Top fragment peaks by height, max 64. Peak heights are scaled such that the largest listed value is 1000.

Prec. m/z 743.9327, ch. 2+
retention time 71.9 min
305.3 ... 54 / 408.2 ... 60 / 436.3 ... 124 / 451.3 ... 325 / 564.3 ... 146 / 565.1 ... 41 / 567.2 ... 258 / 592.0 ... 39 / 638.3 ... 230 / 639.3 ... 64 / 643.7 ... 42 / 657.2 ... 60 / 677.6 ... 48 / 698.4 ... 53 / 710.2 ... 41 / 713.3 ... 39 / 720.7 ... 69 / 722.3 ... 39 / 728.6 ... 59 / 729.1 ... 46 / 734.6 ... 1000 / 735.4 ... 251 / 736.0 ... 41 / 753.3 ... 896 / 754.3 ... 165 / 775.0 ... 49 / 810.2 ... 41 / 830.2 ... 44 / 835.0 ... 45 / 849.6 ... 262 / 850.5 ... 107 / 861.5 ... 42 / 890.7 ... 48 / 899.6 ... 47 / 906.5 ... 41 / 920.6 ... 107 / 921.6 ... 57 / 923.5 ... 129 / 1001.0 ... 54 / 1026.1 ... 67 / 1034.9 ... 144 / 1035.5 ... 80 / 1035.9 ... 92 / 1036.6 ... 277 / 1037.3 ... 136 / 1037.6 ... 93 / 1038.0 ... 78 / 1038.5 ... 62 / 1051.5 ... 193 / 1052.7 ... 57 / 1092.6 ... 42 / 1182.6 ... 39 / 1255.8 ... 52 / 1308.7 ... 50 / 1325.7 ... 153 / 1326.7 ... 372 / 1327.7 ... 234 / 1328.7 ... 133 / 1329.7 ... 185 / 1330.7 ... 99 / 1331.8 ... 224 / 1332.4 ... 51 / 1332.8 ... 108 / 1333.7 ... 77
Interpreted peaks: [(451.3, "y1"), (564.3, "y2"), (677.6, "y3"), (849.6, "y5"), (920.6, "y6"), (1051.5, "y7"), (436.3, "b1"), (567.2, "b2"), (638.3, "b3"), (753.3, "b4"), (810.2, "b5"), (923.5, "b6"), (1036.6, "b7"), (906.5, "b6-NH3"), (408.2, "a1"), (565.1, "y2 iso1"), (639.3, "b3 iso1"), (754.3, "b4 iso1"), (850.5, "y5 iso1"), (921.6, "y6 iso1"), (1052.7, "y7 iso1")]
Likeliest peptide: [+304.2071]-MMAN[+0.9840]GILK[+304.2071] - 0.99
Mods: a TMTpro tag on the N-terminus, deamidation on N4 and a TMTpro tag on K8; Molecular formula: C53[13C]14H117N11[15N]4O17S2; Calculated monoisotopic mass: 1485.8544 Da; Precursor mass error: -2.4 ppm; Intensity explained: 43%; Bonds covered: 7 of 7; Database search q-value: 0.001; Protein: Adenosylhomocysteinase (AHCY, P23526); Residues: 167-174; Taxon: Homo sapiens; Precursor neutral mass: 1485.851 Da; Order not shown by the fragments: none

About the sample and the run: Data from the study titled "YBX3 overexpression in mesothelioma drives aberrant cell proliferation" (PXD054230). The sample originates from Homo sapiens. Experimental condition: material: cultured cells; mixed conditions: mesothelioma patient-derived cell lines 7T, 8T, 13T and healthy primary control cells. The proteins had been digested by trypsin. Setup: Orbitrap Fusion Lumos, CID. Low-resolution MS/MS; allow 0.5 m/z on fragment masses.